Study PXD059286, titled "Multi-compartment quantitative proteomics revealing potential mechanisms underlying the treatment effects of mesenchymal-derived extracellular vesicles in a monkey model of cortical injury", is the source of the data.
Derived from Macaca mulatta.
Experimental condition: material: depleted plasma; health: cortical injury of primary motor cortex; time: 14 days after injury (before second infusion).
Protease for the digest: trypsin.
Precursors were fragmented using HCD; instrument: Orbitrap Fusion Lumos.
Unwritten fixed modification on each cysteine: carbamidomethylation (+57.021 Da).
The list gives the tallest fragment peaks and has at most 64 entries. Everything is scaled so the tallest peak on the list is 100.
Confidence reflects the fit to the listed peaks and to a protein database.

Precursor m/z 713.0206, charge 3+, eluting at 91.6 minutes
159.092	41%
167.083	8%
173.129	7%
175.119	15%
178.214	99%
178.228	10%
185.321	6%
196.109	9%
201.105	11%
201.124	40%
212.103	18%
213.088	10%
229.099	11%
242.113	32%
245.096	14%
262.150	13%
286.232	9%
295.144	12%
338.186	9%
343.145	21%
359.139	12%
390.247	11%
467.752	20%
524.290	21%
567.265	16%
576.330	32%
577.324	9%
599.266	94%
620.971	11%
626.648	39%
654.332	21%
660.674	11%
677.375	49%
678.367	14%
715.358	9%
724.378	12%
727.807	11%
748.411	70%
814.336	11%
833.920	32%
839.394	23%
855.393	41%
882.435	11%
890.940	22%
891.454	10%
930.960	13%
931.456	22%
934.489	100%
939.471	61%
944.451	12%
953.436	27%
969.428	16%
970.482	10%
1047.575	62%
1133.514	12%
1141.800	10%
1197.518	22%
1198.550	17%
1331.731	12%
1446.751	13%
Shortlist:
1. ASTPNGYDNGIIWATWKSR, 99%
Formula: C96H141N27O29 | Monoisotopic mass: 2136.0389 Da | Explained intensity: 51% | Cleavages seen: 13 of 18 | Precursor neutral mass: 2136.040 Da
Peak labels: 934.489 (y7), 748.411 (y6), 1047.575 (y8), 939.471 (y16^2), 677.375 (y5), 159.092 (W immonium), 626.648 (y16^3), 576.330 (y4), 242.113 (b3-18), 833.920 (y14^2), 890.940 (y15^2), 931.456 (y16-17^2 isotope), 524.290 (y8^2), 467.752 (y7^2), 212.103 (int(PN)), 175.119 (y1), 1446.751 (y12), 930.960 (y16-17^2), 262.150 (y2), 1331.731 (y11), 390.247 (y3), 882.435 (y15-17^2), 715.358 (y12-17^2)